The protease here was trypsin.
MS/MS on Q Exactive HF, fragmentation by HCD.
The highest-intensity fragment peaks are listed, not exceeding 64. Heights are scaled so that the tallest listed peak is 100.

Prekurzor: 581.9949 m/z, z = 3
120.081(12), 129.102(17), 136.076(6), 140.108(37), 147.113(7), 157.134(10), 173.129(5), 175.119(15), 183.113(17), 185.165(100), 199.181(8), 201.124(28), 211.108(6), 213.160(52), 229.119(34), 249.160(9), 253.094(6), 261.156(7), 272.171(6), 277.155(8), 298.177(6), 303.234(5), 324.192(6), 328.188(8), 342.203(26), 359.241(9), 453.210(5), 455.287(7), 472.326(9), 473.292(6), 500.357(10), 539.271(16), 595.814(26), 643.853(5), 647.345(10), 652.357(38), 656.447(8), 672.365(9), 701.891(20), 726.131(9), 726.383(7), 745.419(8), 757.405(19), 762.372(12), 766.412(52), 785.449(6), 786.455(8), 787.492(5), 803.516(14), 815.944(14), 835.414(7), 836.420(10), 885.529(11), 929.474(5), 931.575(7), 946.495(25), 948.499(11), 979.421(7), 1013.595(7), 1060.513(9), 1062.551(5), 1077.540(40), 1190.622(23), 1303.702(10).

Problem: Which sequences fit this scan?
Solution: IVEVLLMK(prop)DRETNK
How sure: 90%

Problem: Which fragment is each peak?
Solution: 185.165 a2; 766.412 y12²⁺; 213.160 b2; 1077.540 y8; 652.357 y10²⁺; 229.119 internal VE; 201.124 internal VE-CO; 342.203 b3; 595.814 y9²⁺; 946.495 y7; 1190.622 y9; 701.891 y11²⁺; 757.405 y12-H2O²⁺; 129.102 y1-H2O; 539.271 y8²⁺; 815.944 y13²⁺; 762.372 y6; 647.345 y5; 1303.702 y10; 1060.513 y8-NH3; 328.188 internal VEV; 147.113 y1; 455.287 internal EVLL; 261.156 y2; 324.192 b3-H2O; 211.108 internal VE-H2O; 929.474 y7-NH3